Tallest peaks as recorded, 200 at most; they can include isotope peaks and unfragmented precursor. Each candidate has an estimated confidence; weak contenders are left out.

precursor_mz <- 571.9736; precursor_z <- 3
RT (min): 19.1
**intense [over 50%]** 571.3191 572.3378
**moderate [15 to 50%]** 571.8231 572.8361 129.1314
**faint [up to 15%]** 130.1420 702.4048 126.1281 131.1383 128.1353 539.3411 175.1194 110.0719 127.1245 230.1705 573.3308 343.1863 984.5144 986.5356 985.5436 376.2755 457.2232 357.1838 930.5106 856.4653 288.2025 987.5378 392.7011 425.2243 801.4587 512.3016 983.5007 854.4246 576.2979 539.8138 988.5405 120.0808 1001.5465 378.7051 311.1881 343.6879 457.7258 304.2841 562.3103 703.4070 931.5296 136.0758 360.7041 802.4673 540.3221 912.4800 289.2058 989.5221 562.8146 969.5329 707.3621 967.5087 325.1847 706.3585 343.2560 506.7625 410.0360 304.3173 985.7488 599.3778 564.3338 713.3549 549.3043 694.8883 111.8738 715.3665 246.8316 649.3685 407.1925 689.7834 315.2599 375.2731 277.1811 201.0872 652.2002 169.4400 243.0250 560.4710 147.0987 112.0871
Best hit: (+229.16)-AM(+15.99)QHAEVYYK(+229.16) (very high)
Chemical formula: C72[13C]8H122N16[15N]2O21S | Calculated mass: 1712.8962 Da | Share of listed intensity explained: 35% | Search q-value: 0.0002 | Neutral mass: 1712.899 Da
Peak assignments:
* 129.13 = tag reporter
* 130.14 = tag reporter
* 702.40 = y3
* 126.13 = tag reporter
* 131.14 = tag reporter
* 128.14 = tag reporter
* 539.34 = y2
* 110.07 = H immonium
* 127.12 = tag reporter
* 230.17 = cleaved tag
* 343.19 = y3-NH3²⁺
* 984.51 = y6-NH3
* 376.28 = y1
* 457.22 = b6²⁺
* 357.18 = b4²⁺
* 930.51 = y5
* 392.70 = b5²⁺
* 801.46 = y4
* 512.30 = b3-CH4SO
* 576.30 = b3
* 1001.55 = y6
* 343.69 = y3-NH3²⁺ iso1
* 457.73 = b6²⁺ iso1
* 703.41 = y3 iso1
* 136.08 = Y immonium
* 802.47 = y4 iso1
* 707.36 = y9²⁺
* 506.76 = b7²⁺
* 713.35 = b4
* 201.09 = internal AE

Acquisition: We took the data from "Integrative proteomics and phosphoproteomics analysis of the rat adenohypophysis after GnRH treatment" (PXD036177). Sample source (organism): Rattus norvegicus. Sample conditions: material: adenohypophysis; multiplexed conditions: negative control and GnRH (gonadorelin) treated. Digestion was done with trypsin. Instrument: Q Exactive HF, HCD.